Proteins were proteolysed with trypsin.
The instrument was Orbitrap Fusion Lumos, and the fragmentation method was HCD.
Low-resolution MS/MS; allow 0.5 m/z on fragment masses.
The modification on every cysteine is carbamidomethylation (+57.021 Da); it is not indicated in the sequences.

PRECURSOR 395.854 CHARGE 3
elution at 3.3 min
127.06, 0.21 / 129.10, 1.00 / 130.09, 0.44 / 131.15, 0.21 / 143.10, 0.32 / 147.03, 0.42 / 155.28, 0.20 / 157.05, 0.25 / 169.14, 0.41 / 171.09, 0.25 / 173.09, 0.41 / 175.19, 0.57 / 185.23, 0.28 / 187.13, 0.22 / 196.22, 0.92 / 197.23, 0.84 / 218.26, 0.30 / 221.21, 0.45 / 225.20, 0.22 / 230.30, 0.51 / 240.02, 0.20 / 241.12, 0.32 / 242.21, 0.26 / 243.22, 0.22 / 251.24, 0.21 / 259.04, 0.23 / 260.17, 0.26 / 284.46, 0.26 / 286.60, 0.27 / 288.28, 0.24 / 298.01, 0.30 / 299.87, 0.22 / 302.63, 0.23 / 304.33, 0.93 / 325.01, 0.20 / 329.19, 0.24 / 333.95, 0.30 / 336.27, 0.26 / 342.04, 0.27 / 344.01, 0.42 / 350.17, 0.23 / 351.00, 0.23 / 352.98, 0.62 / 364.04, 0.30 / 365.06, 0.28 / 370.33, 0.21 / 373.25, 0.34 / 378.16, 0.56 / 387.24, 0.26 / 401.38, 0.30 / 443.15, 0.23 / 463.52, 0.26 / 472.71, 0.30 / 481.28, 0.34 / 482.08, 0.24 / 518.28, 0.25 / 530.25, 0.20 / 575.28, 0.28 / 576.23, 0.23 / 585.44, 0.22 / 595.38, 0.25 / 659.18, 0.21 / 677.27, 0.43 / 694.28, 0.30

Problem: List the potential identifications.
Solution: [-17.0265]-QIQEERDER [0.95]

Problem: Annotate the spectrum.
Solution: {"y1": 175.19, "b2": 225.20, "y4^2": 288.28, "y2": 304.33, "y5^2": 352.98, "y7^2": 481.28, "y4": 575.28}